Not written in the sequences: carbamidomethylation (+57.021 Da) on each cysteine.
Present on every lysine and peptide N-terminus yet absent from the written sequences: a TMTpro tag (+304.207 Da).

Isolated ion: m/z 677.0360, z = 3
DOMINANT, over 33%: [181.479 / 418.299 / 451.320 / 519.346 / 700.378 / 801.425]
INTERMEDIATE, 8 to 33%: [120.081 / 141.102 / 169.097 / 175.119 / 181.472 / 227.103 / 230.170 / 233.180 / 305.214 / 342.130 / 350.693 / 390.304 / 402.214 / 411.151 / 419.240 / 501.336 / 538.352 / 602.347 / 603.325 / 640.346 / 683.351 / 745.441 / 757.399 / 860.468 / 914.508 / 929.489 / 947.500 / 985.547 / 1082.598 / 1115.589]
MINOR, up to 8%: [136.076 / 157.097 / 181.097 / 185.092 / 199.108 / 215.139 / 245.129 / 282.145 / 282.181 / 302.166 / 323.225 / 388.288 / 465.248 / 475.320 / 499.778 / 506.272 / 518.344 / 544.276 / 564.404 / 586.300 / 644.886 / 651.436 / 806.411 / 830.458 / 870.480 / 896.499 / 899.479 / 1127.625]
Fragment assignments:
ion	m/z
y1	175.119
y3	419.240
y4	506.272
y5	603.325
y5++	302.166
y6	700.378
y6++	350.693
y7	801.425
y8	914.508
y9	985.547
y10	1082.598
y15++	806.411
b1	418.299
b2	519.346
b4	745.441
b5	860.468
b6	947.500
b8	1115.589
y3-NH3	402.214
y4-NH3++	245.129
y5-NH3	586.300
y6-NH3	683.351
y8-H2O	896.499
b2-H2O	501.336
b6-H2O	929.489
a1	390.304
int. PA-CO	141.102
int. SP-CO	157.097
int. PA	169.097
int. TP-H2O	181.097
int. SP	185.092
int. TP	199.108
int. LT	215.139
int. PE	227.103
int. PPS	282.145
int. PAL	282.181
int. PED	342.130
F immonium	120.081
intact tag	305.214
Suggested sequence: LTPEDSPALTPPSPFR, 99%
Modifications: only the fixed ones | Monoisotopic mass: 2028.0852 Da | Mass error: +0.5 ppm | Intensity explained: 73% | Backbone bonds with an ion: 13 of 15 | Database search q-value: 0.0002 | Protein's organism: Mus musculus | Neutral mass: 2028.086 Da

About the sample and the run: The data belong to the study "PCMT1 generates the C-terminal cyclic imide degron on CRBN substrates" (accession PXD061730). Species listed for the study: Homo sapiens and Mus musculus. The sample: run type: fraction series; material: hippocampus; tmt channels: wild type and Crbn knockout mice (4 each); fraction: 10. Digestion was done with trypsin. Measured on Orbitrap Eclipse (HCD).